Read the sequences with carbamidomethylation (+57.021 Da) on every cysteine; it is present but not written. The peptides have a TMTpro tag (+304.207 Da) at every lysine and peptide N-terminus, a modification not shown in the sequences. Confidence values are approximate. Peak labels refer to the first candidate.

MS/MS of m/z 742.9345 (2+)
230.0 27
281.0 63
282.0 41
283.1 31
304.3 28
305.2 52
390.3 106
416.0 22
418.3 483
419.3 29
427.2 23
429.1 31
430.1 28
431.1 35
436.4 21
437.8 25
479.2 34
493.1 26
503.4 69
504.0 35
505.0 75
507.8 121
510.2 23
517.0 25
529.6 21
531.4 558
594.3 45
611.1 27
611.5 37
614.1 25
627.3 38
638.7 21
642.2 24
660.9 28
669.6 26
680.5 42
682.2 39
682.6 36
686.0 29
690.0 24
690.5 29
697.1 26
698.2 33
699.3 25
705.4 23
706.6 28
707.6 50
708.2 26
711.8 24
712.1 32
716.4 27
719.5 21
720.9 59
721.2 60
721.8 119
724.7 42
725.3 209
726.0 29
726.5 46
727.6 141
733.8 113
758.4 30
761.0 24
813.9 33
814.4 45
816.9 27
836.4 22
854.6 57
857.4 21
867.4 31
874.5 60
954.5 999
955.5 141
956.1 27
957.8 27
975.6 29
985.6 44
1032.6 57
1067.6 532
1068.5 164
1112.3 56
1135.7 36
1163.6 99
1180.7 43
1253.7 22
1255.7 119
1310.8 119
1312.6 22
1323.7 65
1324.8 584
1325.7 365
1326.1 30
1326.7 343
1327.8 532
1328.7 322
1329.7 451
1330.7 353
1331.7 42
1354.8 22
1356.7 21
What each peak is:
305.2  y2-NH3
390.3  a1
418.3  b1
419.3  b1 13C
503.4  a2
510.2  y4
531.4  b2
594.3  y5-NH3
727.6  b4
733.8  parent-H2O++
758.4  y6
857.4  y7
954.5  y8
955.5  y8 13C
975.6  b6
1032.6  b7
1067.6  y9
1068.5  y9 13C
1135.7  a8
1163.6  b8
1310.8  b9
Best hit: LLPVFTGMFR - 99%
PTMs: only the fixed ones | Monoisotopic mass: 1483.8546 Da | Precursor mass error: -0.1 ppm | Protein: 4-hydroxy-tetrahydrodipicolinate synthase (dapA, A0A291QGG1) | Location: 243-252 | Measured neutral mass: 1483.854 Da

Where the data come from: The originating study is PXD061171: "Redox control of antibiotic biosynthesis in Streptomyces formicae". Species: Streptomyces formicae. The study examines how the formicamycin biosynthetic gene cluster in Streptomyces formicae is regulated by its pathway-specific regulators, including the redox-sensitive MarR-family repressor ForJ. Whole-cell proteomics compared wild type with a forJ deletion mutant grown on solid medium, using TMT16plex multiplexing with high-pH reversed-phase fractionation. Recorded for this sample: material: whole-cell biomass; medium: SFM agar; time: 5 days growth. For digestion, trypsin was used. Tandem mass spectra were obtained on Orbitrap Eclipse by means of CID fragmentation. The fragment scans are low resolution (about ±0.5 m/z).